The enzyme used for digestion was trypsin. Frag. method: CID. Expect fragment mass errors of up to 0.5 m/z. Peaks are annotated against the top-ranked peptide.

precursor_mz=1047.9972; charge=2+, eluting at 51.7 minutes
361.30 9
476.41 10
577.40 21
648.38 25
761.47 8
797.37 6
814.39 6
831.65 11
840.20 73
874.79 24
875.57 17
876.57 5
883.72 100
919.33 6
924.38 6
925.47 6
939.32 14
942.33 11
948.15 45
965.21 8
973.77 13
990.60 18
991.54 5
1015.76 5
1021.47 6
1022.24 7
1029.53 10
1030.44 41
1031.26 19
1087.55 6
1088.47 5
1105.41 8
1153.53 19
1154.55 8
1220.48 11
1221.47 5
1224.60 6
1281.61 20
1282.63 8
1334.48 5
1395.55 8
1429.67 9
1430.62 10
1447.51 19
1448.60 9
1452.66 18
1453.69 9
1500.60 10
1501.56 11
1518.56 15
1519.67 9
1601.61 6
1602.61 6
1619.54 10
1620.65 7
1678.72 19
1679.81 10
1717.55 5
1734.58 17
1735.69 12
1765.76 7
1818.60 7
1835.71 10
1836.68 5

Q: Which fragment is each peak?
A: 361.30 [y3], 476.41 [y4], 648.38 [y6], 761.47 [y7], 990.60 [y9], 1153.53 [y10], 1224.60 [y11], 1281.61 [y12], 1395.55 [y13], 1452.66 [y14], 1678.72 [y16], 840.20 [y16²⁺], 1765.76 [y17], 883.72 [y17²⁺], 948.15 [y18²⁺], 814.39 [b8], 942.33 [b10], 1105.41 [b11], 1220.48 [b12], 1334.48 [b13], 1447.51 [b14], 1518.56 [b15], 1619.54 [b16], 1734.58 [b17], 1835.71 [b18], 797.37 [b8-NH3], 924.38 [b10-H2O], 1087.55 [b11-H2O], 1429.67 [b14-H2O], 1430.62 [b14-NH3], 1500.60 [b15-H2O], 1501.56 [b15-NH3], 1601.61 [b16-H2O], 1717.55 [b17-NH3], 1818.60 [b18-NH3], 577.40 [y5 or y10²⁺], 991.54 [y9 M+1], 1154.55 [y10 M+1], 1221.47 [b12 M+1], 1282.63 [y12 M+1], 1448.60 [b14 M+1], 1453.69 [y14 M+1], 1519.67 [b15 M+1], 1620.65 [b16 M+1], 1679.81 [y16 M+1], 1735.69 [b17 M+1], 1836.68 [b18 M+1]

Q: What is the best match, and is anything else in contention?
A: TVESPEGNGAYDNLATDTKL
Match probability: 99%
Close rivals: none found

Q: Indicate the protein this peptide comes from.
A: Ig-like domain-containing protein (A0A8W8KRN5), residues 207 to 226; it is shared, with other genes numbering 3.

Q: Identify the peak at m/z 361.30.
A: At m/z 361.30 the ion is y3, which denotes the last 3 residues (TKL), charge 1+.

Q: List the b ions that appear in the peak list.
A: b8, b10, b11, b12, b13, b14, b15, b16, b17 and b18.